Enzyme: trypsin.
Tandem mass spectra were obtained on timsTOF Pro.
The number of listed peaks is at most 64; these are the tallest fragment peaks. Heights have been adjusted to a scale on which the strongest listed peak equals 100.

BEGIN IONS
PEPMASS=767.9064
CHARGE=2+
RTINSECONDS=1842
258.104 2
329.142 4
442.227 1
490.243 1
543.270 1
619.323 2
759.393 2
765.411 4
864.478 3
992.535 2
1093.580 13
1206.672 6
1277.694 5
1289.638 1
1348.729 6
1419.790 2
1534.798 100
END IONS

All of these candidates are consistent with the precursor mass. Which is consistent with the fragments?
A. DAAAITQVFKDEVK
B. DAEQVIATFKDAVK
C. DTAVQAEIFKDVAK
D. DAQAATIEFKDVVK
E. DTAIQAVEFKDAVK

A

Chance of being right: 0.99
Labelled peaks: 258.104 (b3+), 329.142 (b4+), 442.227 (b5+), 490.243 (y4+), 543.270 (b6+), 759.393 (precursor-NH3++), 765.411 (y6+), 864.478 (y7+), 992.535 (y8+), 1093.580 (y9+), 1206.672 (y10+), 1277.694 (y11+), 1289.638 (b12+), 1348.729 (y12+), 1419.790 (y13+), 1534.798 (precursor+)